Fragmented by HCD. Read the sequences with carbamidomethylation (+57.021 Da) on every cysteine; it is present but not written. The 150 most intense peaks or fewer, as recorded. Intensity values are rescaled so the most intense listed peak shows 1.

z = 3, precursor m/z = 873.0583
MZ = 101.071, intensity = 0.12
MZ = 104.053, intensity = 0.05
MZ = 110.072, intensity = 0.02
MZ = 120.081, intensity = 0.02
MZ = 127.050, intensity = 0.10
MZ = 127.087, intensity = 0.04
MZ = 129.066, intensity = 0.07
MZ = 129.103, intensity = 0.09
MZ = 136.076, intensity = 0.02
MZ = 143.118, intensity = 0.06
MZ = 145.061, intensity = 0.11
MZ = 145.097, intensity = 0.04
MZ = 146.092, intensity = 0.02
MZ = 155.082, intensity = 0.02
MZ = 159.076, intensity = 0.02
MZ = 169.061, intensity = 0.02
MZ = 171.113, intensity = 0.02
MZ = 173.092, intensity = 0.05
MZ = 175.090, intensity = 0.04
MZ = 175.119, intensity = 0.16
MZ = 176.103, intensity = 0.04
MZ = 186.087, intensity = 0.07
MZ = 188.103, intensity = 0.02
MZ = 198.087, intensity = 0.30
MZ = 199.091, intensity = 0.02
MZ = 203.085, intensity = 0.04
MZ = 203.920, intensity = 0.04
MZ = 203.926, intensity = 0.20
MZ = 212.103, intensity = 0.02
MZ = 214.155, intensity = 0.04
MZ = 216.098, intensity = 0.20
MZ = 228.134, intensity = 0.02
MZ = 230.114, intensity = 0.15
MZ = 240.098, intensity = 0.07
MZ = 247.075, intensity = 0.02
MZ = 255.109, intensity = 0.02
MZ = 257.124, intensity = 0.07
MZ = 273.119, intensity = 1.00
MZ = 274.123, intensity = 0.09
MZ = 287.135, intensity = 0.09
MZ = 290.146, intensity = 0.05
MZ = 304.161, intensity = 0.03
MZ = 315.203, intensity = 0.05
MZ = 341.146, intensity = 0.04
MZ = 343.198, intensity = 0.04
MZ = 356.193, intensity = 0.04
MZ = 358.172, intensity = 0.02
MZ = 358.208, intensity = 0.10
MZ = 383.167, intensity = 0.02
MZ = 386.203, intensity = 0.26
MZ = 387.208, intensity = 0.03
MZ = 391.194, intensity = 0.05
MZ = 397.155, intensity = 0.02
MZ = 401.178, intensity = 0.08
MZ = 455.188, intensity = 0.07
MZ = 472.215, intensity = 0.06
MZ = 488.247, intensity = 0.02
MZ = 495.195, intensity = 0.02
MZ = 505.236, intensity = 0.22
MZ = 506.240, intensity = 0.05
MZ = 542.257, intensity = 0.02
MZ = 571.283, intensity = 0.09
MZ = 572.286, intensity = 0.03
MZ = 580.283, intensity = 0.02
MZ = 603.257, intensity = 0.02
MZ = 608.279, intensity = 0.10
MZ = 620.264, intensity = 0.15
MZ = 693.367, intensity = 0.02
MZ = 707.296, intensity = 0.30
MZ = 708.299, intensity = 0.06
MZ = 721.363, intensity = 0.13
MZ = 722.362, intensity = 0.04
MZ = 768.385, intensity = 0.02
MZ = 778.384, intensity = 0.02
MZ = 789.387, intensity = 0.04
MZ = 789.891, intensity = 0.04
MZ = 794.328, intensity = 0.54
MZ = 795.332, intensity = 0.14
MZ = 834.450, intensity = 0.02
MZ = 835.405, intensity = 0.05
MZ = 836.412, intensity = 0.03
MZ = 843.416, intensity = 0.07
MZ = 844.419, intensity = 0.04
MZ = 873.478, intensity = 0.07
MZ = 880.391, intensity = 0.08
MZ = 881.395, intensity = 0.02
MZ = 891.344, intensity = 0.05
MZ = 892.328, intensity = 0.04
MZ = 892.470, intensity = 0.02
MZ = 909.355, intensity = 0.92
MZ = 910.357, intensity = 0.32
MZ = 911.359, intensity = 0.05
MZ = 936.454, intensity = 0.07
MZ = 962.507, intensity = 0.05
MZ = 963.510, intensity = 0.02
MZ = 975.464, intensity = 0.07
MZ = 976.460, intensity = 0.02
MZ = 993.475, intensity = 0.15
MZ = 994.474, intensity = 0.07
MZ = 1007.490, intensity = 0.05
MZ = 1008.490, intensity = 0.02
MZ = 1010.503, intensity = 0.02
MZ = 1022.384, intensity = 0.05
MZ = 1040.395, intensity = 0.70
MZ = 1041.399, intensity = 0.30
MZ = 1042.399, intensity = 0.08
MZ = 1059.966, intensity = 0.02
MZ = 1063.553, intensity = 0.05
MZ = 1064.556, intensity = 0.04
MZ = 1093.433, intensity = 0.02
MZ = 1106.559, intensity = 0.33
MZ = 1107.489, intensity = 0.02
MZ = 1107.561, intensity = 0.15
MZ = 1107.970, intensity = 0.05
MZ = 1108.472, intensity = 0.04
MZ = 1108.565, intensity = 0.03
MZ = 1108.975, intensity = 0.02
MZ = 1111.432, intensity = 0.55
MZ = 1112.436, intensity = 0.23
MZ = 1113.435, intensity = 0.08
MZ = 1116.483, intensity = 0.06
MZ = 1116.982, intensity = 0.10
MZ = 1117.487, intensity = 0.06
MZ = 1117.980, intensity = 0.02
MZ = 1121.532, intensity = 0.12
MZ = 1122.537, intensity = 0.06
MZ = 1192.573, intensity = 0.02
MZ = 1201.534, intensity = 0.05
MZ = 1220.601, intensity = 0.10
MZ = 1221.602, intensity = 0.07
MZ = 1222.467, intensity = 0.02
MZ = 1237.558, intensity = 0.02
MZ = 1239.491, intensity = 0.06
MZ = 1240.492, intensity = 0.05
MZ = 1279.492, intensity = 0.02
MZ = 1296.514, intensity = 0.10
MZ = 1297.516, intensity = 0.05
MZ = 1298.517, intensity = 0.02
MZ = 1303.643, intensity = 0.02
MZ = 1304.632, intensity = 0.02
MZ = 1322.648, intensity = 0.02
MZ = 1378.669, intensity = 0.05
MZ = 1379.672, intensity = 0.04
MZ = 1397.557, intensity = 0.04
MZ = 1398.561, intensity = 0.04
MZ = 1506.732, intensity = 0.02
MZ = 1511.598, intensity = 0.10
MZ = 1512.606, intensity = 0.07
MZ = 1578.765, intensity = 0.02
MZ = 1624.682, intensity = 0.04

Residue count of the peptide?
Length: 25 residues.

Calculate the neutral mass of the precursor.
First m/z − 1.00728, then × 3: 2616.153 Da.

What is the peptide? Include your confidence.
(carb)-TAGINADGHLINTGQAMDSSDNSER
How sure: almost certain, 99%

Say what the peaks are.
175.119 y1, 304.161 y2, 391.194 y3, 505.236 y4, 620.264 y5, 707.296 y6, 794.328 y7, 909.355 y8, 1040.395 y9, 1111.432 y10, 1239.491 y11, 1296.514 y12, 1397.557 y13, 1511.598 y14, 1624.682 y15, 1116.483 y21(2+), 1201.534 y23(2+), 145.061 b1, 216.098 b2, 273.119 b3, 386.203 b4, 571.283 b6, 880.391 b9, 993.475 b10, 1106.559 b11, 1220.601 b12, 1378.669 b14, 1506.732 b15, 789.387 b16(2+), 287.135 y2-17, 891.344 y8-18, 892.328 y8-17, 1022.384 y9-18, 1222.467 y11-17, 1279.492 y12-17, 1107.970 y21-17(2+), 198.087 b2-18, 255.109 b3-18, 975.464 b10-18, 1303.643 b13-18, 1304.632 b13-17, 188.103 a2, 358.208 a4, 129.066 internal AG, 143.118 internal GI-28, 159.076 internal TG, 171.113 internal GI, 175.090 internal AM-28, 186.087 internal NA, 203.085 internal AM, 228.134 internal IN, 247.075 internal MD, 257.124 internal GQA, 356.193 internal AGIN, 358.172 internal TGQA, 401.178 internal NTGQ, 101.071 Imm-Q, 104.053 Imm-M, 110.072 Imm-H, 199.091 b2-18 iso1, 274.123 b3 iso1, 387.208 b4 iso1, 506.240 y4 iso1, 572.286 b6 iso1, 708.299 y6 iso1, 789.891 b16(2+) iso1, 795.332 y7 iso1, 881.395 b9 iso1, 910.357 y8 iso1, 911.359 y8 iso2, 976.460 b10-18 iso1, 994.474 b10 iso1, 1041.399 y9 iso1, 1042.399 y9 iso2, 1107.561 b11 iso1, 1108.472 y21-17(2+) iso1, 1108.565 b11 iso2, 1108.975 y21-17(2+) iso2, 1112.436 y10 iso1, 1113.435 y10 iso2, 1116.982 y21(2+) iso1, 1117.487 y21(2+) iso2, 1117.980 y21(2+) iso3, 1221.602 b12 iso1, 1240.492 y11 iso1, 1297.516 y12 iso1, 1298.517 y12 iso2, 1379.672 b14 iso1, 1398.561 y13 iso1, 1512.606 y14 iso1

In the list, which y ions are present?
y1, y2, y3, y4, y5, y6, y7, y8, y9, y10, y11, y12, y13, y14, y15, y21 and y23.

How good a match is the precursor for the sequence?
Theoretical m/z = 873.0563, thus error = +2.3 ppm.

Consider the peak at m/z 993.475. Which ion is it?
m/z: 993.475 | Ion: b10 | Description: the first 10 residues (TAGINADGHL), charge 1+